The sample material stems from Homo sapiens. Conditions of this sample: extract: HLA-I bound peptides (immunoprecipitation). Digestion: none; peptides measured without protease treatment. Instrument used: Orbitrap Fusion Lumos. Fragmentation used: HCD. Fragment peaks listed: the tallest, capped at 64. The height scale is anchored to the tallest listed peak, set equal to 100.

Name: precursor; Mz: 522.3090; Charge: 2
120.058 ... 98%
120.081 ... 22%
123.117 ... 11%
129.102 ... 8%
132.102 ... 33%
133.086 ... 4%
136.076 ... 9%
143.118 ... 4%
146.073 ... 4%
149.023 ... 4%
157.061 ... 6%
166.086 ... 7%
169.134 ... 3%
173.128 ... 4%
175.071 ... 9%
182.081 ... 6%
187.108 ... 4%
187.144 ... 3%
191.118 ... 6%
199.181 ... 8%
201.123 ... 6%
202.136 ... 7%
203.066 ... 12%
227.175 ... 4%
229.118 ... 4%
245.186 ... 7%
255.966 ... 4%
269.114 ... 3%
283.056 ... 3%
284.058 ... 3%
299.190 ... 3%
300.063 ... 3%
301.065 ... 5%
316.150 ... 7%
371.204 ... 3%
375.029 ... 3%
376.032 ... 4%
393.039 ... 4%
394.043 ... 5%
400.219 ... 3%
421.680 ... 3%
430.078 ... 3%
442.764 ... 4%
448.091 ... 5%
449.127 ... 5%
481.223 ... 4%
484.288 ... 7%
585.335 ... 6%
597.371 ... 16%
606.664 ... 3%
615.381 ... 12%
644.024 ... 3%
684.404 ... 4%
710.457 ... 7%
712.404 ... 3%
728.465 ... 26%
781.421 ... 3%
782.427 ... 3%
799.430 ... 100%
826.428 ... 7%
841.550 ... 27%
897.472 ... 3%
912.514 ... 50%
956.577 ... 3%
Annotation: 132.102 y1; 245.186 y2; 615.381 y5; 728.465 y6; 841.550 y7; 956.577 y8; 203.066 b2; 316.150 b3; 585.335 b5; 684.404 b6; 799.430 b7; 400.219 b7^2; 912.514 b8; 227.175 y2-H2O; 597.371 y5-H2O; 299.190 y5-H2O^2; 710.457 y6-H2O; 781.421 b7-H2O; 175.071 a2; 201.123 int(DL-CO); 229.118 int(DL); 371.204 int(RVD); 484.288 int(LRVD); 782.427 b7-H2O+i
Best candidate: SDLLRVDII [99%]
PTMs: none
Chemical formula: C46H82N12O15
Error: +1.1 ppm
Cleavages seen: 8 of 8
Protein match: Galactose mutarotase (GALM, Q96C23)
Taxon: Homo sapiens
Residues the ladder does not order: none